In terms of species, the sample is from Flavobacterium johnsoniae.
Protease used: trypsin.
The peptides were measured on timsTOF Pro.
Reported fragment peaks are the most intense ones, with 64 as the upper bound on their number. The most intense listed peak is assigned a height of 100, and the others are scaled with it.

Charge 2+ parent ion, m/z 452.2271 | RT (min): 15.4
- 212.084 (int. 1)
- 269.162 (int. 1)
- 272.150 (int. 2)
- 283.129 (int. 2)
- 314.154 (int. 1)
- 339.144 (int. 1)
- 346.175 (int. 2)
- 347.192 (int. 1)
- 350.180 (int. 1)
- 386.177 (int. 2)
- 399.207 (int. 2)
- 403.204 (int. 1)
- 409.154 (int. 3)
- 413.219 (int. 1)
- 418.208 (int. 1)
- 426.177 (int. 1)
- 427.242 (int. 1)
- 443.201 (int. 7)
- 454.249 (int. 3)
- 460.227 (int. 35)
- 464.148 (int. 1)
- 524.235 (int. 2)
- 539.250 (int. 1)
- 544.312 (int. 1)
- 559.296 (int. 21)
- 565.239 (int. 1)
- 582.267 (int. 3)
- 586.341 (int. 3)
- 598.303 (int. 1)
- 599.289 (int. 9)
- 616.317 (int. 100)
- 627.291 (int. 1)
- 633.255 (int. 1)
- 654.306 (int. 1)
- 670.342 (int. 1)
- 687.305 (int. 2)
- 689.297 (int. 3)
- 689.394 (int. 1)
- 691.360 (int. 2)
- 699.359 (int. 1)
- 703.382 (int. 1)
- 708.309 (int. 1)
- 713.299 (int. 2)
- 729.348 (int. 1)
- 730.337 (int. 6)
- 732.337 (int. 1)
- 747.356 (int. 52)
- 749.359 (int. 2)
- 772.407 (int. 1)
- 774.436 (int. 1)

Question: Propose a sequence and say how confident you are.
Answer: GVMGVGNNR
Match probability: 99%

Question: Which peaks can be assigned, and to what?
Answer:
616.317  y6
747.356  y7
460.227  y4
559.296  y5
599.289  y6-NH3
443.201  y4-NH3
730.337  y7-NH3
386.177  y3-NH3
403.204  y3

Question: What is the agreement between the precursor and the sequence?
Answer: theoretical_mz=452.2269; error=+0.5 ppm.